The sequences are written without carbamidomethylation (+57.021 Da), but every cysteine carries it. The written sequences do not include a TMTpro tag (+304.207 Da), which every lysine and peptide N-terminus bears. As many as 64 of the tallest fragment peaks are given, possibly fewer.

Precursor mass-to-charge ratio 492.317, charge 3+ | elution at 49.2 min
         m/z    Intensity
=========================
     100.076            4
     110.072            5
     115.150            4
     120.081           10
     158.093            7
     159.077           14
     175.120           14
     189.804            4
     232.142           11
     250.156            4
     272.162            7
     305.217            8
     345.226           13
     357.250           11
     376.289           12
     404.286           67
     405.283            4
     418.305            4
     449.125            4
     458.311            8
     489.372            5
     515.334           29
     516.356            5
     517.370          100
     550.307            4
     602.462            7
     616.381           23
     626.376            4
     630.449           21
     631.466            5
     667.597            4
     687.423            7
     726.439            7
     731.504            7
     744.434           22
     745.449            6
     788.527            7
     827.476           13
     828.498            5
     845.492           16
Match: VLITGATGLLGR
Estimated confidence: secure, 99%
Other candidates: none
Matched intensity: 83%; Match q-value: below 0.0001; From protein: Methionine adenosyltransferase 2 subunit beta (Mat2b, Q99LB6); Measured neutral mass: 1473.929 Da; Order not shown by the fragments: none
Matched peaks:
y1-NH3 158.093
internal-TG 159.077
y1 175.120
y2 232.142
internal-ITG 272.162
whole tag 305.217
y3 345.226
a1 376.289
b1 404.286
y4 458.311
a2 489.372
y5 515.334
b2 517.370
a3 602.462
y6 616.381
b3 630.449
y7 687.423
y8-H2O 726.439
b4 731.504
y8 744.434
b5 788.527
y9-H2O 827.476
y9 845.492

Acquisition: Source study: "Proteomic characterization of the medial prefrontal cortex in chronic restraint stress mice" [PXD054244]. The sample comes from Mus musculus. Sample conditions: material: medial prefrontal cortex. Digestion of the proteins employed trypsin. MS used: Orbitrap Fusion Lumos.